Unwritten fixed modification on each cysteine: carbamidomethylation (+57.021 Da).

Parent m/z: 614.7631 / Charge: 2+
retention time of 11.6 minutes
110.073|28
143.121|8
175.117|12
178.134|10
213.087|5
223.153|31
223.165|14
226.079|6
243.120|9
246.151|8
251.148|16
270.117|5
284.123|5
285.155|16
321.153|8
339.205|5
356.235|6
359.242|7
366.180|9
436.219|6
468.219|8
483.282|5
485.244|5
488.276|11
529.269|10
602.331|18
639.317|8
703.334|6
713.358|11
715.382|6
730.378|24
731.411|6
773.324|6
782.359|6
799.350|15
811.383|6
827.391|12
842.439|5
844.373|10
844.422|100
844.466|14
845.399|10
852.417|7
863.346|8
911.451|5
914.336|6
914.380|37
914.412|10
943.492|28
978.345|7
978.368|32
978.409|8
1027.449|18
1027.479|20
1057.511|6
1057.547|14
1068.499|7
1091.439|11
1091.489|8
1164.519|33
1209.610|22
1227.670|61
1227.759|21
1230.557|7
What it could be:
* HIDCAM[Oxidation]FYR | 99%
PTMs: oxidation on M6; Elemental formula: C53H77N15O15S2; Calculated mass: 1227.5165 Da; Mass error: -3.9 ppm; Bond coverage: 5 of 8; Observed mass: 1227.512 Da
Peak labels: 110.07: immonium H; 175.12: y1; 223.15: a2; 251.15: b2; 321.15: y2-NH3; 366.18: b3; 468.22: y3-NH3; 485.24: y3; 639.32: y5-CH4SO; 799.35: y6-CH4SO; 863.35: y6; 914.38: y7-CH4SO; 978.37: y7; 1091.44: y8

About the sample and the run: Sample from Taenia hydatigena. Proteolytic enzyme: trypsin. Data were collected on TripleTOF 5600.